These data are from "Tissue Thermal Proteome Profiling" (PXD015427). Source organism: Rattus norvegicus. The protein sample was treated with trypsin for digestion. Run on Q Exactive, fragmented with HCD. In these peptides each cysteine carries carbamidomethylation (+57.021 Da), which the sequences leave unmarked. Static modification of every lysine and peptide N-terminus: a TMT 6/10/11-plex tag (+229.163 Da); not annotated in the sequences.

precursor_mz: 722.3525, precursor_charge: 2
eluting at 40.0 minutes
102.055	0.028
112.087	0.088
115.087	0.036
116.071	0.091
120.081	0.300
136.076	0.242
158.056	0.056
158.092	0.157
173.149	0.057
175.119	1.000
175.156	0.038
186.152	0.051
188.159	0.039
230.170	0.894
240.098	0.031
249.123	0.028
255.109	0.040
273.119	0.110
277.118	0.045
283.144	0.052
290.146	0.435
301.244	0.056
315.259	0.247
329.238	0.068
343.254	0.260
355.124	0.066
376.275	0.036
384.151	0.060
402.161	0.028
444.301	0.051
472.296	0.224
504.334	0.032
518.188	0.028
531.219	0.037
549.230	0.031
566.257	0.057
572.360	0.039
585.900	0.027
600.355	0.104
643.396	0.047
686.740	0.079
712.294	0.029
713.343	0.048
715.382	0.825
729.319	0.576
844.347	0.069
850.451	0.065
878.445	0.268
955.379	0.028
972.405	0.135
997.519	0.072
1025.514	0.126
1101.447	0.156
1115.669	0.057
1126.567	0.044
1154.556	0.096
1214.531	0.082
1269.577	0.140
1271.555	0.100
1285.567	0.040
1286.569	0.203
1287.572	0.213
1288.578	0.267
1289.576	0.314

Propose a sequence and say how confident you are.
IEQDYFEDR, probability 99%

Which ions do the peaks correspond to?
y1	175.12
whole tag	230.17
b4	715.38
y5	729.32
y2	290.15
imm F	120.08
b5	878.45
b1	343.25
a1	315.26
imm Y	136.08
b2	472.30
y1-NH3	158.09
y8	1101.45
b8	1269.58
y7	972.41
b6	1025.51
y2-NH3	273.12
b3	600.36
b7	1154.56
imm R-NH3	112.09
a6	997.52
y6	844.35
a5	850.45
y4	566.26
a2	444.30
precursor-H2O^2	713.34
internal-FE	277.12
a7	1126.57
a3	572.36
y4-NH3	549.23
y5-NH3	712.29
imm E	102.06
y7-NH3	955.38
internal-FE-CO	249.12
y3-NH3	402.16